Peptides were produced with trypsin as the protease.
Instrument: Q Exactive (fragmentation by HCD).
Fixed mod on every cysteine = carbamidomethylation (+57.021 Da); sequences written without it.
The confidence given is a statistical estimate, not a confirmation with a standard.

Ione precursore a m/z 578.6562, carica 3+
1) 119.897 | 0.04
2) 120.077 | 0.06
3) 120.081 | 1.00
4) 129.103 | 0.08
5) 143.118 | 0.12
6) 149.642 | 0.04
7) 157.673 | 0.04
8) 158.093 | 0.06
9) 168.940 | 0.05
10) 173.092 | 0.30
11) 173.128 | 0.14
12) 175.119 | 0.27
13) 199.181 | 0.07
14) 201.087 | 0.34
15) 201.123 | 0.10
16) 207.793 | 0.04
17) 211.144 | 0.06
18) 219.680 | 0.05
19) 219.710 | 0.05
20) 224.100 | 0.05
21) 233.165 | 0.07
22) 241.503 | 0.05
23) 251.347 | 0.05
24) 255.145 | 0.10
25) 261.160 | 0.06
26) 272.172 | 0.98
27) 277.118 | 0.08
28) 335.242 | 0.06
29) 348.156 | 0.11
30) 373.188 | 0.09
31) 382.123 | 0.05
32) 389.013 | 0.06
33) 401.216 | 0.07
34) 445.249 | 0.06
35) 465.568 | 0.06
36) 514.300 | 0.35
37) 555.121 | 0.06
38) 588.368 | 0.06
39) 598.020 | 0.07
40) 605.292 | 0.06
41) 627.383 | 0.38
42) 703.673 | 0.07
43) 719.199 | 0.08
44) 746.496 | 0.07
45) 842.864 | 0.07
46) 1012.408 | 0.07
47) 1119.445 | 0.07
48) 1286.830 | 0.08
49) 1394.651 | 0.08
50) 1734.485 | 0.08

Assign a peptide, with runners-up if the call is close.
{"AEFLAVFESLILEPR": "99%"}

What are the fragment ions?
Imm-F 120.08
y(1)-NH3 158.09
a(2) 173.09
internal-SL-CO 173.13
y(1) 175.12
b(2) 201.09
internal-SL 201.12
internal-FL-CO 233.17
y(2)-NH3 255.15
internal-FL 261.16
y(2) 272.17
internal-EF 277.12
b(3) 348.16
y(3) 401.22
y(4) 514.30
y(5) 627.38

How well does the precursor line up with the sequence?
The calculated m/z is 578.6539, so the error is +3.9 ppm.

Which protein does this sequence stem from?
Diaminobutyrate--2-oxoglutarate transaminase (ectB, A0ABD4QV70), residues 82 to 96.

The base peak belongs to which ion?
The peak at m/z 120.081 is assigned to Imm-F, which represents the immonium ion of phenylalanine.

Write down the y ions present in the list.
y1, y2, y3, y4 and y5.